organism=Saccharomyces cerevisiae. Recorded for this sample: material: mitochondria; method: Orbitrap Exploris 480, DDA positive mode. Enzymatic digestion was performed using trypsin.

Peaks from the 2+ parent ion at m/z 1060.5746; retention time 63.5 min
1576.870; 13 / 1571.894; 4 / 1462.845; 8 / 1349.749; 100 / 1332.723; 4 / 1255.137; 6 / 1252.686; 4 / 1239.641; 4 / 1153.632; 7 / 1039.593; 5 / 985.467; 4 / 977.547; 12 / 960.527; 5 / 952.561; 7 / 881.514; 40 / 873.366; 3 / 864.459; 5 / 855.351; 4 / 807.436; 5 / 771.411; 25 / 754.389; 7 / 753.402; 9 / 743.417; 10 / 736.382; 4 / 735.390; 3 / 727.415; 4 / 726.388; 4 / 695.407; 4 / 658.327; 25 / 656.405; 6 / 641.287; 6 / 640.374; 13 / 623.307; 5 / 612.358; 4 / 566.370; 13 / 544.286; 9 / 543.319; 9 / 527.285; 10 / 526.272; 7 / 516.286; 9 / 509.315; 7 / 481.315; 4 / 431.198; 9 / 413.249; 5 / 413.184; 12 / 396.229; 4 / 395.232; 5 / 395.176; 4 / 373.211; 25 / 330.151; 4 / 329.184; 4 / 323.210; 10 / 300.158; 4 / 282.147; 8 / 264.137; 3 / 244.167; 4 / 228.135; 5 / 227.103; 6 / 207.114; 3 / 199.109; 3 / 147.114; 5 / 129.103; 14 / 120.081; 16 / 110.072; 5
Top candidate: MPTTINIPVNSAPGALGLPEK
Assignment confidence: confident
Formula: C94H158N24O29S
Error: -0.0 ppm
Share of listed intensity explained: 75%
Cleavages seen: 14 of 20
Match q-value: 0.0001
Order not fixed by the main ion series: M1-T3, P13-A15, G17-L18, P19-E20
Marked peaks: y1-H2O (129.103) | y1 (147.114) | internal PT (199.109) | internal PE (227.103) | internal IN (228.135) | internal PTT-H2O (282.147) | internal PTT (300.158) | internal TIN (329.184) | b3 (330.151) | y3 (373.211) | internal PGALG (396.229) | b4-H2O (413.184) | b4 (431.198) | internal PGALGL (509.315) | a5 (516.286) | b5-H2O (526.272) | internal PTTIN (527.285) | y5 (543.319) | b5 (544.286) | internal PTTINI (640.374) | b6-NH3 (641.287) | y6 (656.405) | b6 (658.327) | a7 (743.417) | b7-H2O (753.402) | b7-NH3 (754.389) | b7 (771.411) | y9 (881.514) | y10 (952.561) | y11 (1039.593) | y12 (1153.632) | b12 (1239.641) | y13 (1252.686) | y14-NH3 (1332.723) | y14 (1349.749) | y15 (1462.845) | y16 (1576.870)